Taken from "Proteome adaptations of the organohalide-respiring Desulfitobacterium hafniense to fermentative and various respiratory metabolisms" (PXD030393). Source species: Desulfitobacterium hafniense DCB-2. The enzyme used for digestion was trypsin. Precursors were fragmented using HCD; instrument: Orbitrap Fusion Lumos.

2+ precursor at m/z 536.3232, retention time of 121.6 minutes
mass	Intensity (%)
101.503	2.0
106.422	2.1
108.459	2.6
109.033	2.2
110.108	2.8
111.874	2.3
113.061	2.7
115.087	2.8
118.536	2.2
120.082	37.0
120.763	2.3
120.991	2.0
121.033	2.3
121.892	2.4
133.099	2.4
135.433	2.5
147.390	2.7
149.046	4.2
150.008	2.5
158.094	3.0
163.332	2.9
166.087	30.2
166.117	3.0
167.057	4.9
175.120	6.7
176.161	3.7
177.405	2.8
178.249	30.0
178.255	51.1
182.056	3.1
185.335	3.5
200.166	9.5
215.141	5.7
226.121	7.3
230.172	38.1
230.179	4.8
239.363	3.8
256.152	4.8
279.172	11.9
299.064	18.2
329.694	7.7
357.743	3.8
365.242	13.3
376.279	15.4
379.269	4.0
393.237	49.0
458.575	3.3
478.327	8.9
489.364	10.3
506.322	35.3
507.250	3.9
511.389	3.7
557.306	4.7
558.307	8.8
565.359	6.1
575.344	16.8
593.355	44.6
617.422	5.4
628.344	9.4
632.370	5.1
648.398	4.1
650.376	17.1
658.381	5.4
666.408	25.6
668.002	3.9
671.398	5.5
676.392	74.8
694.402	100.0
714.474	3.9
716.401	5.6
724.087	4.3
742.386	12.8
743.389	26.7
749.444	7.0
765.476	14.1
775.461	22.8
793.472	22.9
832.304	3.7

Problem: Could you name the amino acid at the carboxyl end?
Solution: Phenylalanine, written F.

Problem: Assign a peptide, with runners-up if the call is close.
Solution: {"[TMT6plex]-YLSTVLF": "98%"}

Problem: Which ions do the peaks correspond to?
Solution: immonium F at 120.082, y1 at 166.087, intact tag at 230.172, y2 at 279.172, a1 at 365.242, b1 at 393.237, a2 at 478.327, b2 at 506.322, a3 at 565.359, b3-H2O at 575.344, b3 at 593.355, a4 at 666.408, b4-H2O at 676.392, b4 at 694.402, a5 at 765.476, b5-H2O at 775.461, b5 at 793.472